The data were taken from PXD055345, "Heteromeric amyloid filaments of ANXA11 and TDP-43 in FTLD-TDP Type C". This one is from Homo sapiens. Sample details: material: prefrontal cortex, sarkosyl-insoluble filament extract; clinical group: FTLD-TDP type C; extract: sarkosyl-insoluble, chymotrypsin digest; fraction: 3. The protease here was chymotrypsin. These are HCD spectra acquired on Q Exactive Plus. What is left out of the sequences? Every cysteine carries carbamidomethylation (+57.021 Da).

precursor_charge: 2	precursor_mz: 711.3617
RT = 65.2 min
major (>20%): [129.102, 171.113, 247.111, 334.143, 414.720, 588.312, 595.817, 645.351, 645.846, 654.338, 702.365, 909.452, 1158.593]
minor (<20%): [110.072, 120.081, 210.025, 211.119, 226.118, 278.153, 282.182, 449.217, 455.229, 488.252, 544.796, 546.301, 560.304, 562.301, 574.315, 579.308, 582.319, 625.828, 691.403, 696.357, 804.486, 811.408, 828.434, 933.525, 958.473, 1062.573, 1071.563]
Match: ARVERTDFLSPM (highly likely, 90%)
PTMs: none | Formula: C61H100N18O19S | Calculated mass: 1420.7133 Da | Precursor mass error: -3.1 ppm | Intensity explained: 47% | Backbone bonds with an ion: 4 of 11 | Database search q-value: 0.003 | Specificity: one end was not made by the enzyme | Residues whose order the peaks leave open: A1-D7, P11-M12
Identified fragments: y2 at 247.11, y3 at 334.14, b7 at 828.43, b7^2 at 414.72, b8^2 at 488.25, b9^2 at 544.80, b10^2 at 588.31, b2-NH3 at 211.12, b7-NH3 at 811.41, b8-NH3 at 958.47, b9-NH3 at 1071.56, b10-NH3 at 1158.59, b10-H2O^2 at 579.31, parent-H2O^2 at 702.37, imm(F) at 120.08